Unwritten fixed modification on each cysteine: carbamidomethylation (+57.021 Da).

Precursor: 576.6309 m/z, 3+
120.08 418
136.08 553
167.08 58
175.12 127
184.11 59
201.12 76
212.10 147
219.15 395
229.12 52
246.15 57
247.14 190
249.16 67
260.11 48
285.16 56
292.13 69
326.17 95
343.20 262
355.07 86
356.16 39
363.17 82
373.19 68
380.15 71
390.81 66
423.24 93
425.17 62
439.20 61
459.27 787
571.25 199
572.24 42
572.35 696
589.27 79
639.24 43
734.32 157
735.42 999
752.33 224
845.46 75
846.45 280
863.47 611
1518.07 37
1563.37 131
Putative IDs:
* QMITDYIQYLGNLR | 0.99
Mods: none | Formula: C77H122N20O23S | Precursor mass error: -0.2 ppm | Matched intensity: 66% | Bond coverage: 9 of 13 | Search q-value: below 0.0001 | Protein: Ribonucleoside-diphosphate reductase subunit beta (nrdB, A0A0B7GXB1) | Protein positions: 284-297 | Measured neutral mass: 1726.871 Da | Order taken from the database: Q1-M2, T4-D5, G11-L13
Identified fragments:
- y(6), 735.42
- y(4), 459.27
- y(5), 572.35
- y(7), 863.47
- immonium Y, 136.08
- y(7)-NH3, 846.45
- b(6), 752.33
- b(5)-H2O, 571.25
- b(6)-H2O, 734.32
- y(1), 175.12
- b(5), 589.27
- internal TDY, 380.15
- internal QY, 292.13
- b(3), 373.19
- internal LGN, 285.16
- b(2), 260.11
- b(5)-NH3, 572.24
- b(3)-NH3, 356.16

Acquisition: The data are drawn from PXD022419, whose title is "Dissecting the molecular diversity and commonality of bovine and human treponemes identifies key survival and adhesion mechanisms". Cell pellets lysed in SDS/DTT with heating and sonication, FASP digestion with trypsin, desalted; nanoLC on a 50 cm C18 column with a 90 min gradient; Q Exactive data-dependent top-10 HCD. Experimental condition: organism: Treponema phagedenis; material: cell pellet. The digest was prepared with trypsin. Instrument = Q Exactive.